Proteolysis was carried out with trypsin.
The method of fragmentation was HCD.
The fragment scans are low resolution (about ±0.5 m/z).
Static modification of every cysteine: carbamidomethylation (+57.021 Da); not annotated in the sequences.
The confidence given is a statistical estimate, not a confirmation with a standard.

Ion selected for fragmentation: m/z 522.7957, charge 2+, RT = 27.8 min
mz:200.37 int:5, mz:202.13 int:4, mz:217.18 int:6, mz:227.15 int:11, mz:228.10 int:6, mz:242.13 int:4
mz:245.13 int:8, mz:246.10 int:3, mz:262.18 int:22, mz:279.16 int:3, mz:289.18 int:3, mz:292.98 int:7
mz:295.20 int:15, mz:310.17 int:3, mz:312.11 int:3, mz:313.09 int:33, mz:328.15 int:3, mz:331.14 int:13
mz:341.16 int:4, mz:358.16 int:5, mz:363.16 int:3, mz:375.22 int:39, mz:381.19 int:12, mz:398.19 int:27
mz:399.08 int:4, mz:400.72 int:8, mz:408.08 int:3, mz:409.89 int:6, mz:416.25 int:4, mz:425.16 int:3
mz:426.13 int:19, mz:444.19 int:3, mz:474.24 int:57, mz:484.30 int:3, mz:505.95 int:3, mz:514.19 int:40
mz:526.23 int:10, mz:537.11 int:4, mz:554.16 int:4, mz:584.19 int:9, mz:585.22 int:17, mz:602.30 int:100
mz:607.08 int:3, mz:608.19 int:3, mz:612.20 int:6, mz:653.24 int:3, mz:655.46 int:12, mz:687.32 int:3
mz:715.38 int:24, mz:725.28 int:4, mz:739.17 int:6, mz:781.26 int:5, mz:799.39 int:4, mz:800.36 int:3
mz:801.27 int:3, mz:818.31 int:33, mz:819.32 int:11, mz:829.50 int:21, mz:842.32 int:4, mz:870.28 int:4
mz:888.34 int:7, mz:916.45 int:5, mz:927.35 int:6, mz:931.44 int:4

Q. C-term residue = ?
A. The residue is arginine (R).

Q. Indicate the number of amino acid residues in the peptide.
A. Peptide length = 8 residues.

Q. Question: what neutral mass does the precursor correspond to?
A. That works out to 1043.577 Da: (m/z − 1.00728) × 2.

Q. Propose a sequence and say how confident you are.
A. LIYETLHR 99%

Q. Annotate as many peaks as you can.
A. y_2 (312.11) | y_3 (425.16) | y_4 (526.23) | y_5 (655.46) | y_6 (818.31) | y_7 (931.44) | b_2 (227.15) | y_2-NH3 (295.20) | b_5-H2O (602.30) | b_6-H2O (715.38) | prec-H2O^2 (514.19) | y_6 iso1 (819.32)

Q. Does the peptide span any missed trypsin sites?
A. No missed sites.